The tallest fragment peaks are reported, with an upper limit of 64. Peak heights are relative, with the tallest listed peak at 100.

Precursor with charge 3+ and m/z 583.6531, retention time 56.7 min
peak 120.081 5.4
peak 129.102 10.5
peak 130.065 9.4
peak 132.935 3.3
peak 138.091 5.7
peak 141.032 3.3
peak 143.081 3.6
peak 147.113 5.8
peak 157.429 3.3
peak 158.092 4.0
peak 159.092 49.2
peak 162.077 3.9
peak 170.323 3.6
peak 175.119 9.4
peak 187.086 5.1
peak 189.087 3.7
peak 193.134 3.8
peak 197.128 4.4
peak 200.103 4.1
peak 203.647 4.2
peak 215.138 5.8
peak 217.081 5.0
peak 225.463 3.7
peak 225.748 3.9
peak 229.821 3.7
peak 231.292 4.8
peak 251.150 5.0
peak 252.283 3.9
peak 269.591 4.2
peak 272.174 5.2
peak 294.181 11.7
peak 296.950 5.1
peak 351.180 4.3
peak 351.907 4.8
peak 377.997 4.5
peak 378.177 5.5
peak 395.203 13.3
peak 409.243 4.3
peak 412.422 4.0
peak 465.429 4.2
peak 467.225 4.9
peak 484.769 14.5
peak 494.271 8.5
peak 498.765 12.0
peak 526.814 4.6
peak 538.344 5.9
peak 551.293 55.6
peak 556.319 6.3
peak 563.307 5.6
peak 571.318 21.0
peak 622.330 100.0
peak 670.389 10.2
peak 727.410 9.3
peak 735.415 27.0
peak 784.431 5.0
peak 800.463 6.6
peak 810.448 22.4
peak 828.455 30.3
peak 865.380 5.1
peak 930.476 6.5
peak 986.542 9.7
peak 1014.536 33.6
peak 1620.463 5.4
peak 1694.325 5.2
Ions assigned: y_1-NH3 (158.09), imm W (159.09), y_1 (175.12), y_3-NH3 (378.18), y_3 (395.20), y_4 (494.27), b_9-H2O++ (498.77), y_5 (551.29), b_5 (571.32), y_6 (622.33), b_6 (670.39), b_7 (727.41), y_7 (735.42), a_8 (800.46), b_8-H2O (810.45), b_8 (828.46), a_9 (986.54), b_9 (1014.54)
Interpretation: IRSVDVGTWIAGVGYR
P(correct): 99%
Lower-ranked matches: n/a
Elemental formula: C79H125N23O22 | Precursor error: +0.3 ppm | Explained intensity: 64% | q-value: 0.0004 | Organism: Escherichia coli | Precursor neutral mass: 1747.937 Da

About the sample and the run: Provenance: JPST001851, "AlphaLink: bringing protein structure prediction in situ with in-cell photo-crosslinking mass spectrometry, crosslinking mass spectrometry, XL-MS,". The material is from Escherichia coli. Escherichia coli K12 cells were grown with the photo-reactive amino acid photo-leucine and UV crosslinked in vivo; the membrane fraction was digested and crosslinked peptides enriched by strong cation exchange and size-exclusion chromatography. The crosslinks serve as distance restraints for AlphaLink, a modified AlphaFold2 that integrates experimental contacts into structure prediction. Sample details: run type: fraction series; strain: K12; material: cells; treatment: photo-leucine labelling and in-cell UV crosslinking; dose: 0.75 mM photo-leucine; time: 22 h growth; medium: M9 minimal medium with 0.2% glucose; extract: membrane fraction, crosslinked peptides enriched by SCX and SEC; fraction: SCX20_SEC10. Protein digestion was performed with trypsin. These spectra were measured on Orbitrap Fusion Lumos.